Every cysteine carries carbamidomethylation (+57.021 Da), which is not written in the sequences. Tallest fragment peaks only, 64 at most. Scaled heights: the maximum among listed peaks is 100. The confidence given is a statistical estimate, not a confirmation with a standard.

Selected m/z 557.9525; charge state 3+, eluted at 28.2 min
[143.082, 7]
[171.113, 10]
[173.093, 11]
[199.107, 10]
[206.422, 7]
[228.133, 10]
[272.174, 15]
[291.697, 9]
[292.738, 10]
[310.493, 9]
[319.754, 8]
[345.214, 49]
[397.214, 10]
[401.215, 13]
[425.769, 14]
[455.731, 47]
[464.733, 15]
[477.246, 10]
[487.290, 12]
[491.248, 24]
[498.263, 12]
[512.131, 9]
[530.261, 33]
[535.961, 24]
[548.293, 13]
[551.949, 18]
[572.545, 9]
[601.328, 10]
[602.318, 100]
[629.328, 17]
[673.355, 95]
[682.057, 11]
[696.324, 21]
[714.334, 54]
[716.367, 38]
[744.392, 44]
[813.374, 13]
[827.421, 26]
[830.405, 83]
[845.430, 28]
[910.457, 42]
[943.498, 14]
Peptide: TPEVASELTAAN(deam)AAPTK (99%)
Mods: deamidation on N12
Formula: C71H118N18O28
Error: -0.4 ppm
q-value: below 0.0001
Protein's organism: Ferrimicrobium acidiphilum
Precursor neutral mass: 1670.836 Da
Peak annotations:
y3: 345.21
y5: 487.29
y6: 602.32
y7: 673.36
y8: 744.39
y9: 845.43
b2: 199.11
b5: 498.26
b7: 714.33
b8: 827.42
b7-H2O: 696.32
b9-H2O: 910.46
a2: 171.11
p-H2O+++: 551.95
int AA: 143.08
int TA: 173.09

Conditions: Biological source: Ferrimicrobium acidiphilum DSM 19497. Conditions of this sample: strain: DSM 19497; material: cells. Digested with trypsin. Tandem mass spectra were obtained on Orbitrap Fusion by means of HCD fragmentation.